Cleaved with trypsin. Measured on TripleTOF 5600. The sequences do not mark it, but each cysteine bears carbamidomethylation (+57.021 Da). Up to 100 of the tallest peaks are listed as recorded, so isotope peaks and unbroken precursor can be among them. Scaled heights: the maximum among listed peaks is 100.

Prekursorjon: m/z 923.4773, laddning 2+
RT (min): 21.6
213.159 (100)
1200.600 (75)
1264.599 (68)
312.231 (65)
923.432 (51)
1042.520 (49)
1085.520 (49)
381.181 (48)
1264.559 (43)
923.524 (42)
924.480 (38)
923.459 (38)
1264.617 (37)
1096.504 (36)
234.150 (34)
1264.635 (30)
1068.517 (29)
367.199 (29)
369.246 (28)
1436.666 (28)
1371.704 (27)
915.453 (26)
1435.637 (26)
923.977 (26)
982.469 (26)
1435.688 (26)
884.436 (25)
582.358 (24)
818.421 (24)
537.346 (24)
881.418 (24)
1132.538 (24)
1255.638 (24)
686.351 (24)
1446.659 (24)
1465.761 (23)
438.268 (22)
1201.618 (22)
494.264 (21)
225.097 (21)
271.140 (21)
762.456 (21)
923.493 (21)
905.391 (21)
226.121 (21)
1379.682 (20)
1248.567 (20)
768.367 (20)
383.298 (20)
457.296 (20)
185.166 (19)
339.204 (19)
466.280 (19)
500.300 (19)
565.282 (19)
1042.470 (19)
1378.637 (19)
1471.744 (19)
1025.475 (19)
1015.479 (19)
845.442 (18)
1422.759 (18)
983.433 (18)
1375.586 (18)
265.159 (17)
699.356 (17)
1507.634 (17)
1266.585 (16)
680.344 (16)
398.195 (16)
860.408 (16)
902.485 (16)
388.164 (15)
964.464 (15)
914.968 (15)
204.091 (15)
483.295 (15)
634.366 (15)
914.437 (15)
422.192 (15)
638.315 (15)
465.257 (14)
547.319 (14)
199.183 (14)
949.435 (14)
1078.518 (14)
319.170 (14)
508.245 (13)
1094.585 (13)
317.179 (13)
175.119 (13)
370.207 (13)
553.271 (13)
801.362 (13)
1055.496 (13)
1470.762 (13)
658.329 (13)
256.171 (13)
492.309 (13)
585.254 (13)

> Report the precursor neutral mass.
In daltons, 1844.940, from (m/z − 1.00728) × 2.

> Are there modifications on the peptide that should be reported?
Yes, specifically oxidation on M15.

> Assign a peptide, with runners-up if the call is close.
VLVVGNPANTNCLIM(ox)SK 99%

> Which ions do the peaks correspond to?
185.166: a2
213.159: b2
271.140: int(VGN)
312.231: b3
317.179: y3-CH4SO
369.246: int(LVVG)
370.207: int(VVGN)
381.181: y3
388.164: int(NCL)
494.264: y4
582.358: b6
881.418: y7
914.968: prec-NH3 2+
964.464: y8-H2O
982.469: y8
1078.518: y9-H2O
1096.504: y9
1200.600: y11-CH4SO
1264.599: y11
1378.637: y12
1435.688: y13
1465.761: b14

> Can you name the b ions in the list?
b2, b3, b6 and b14.

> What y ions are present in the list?
y3, y4, y7, y8, y9, y11, y12 and y13.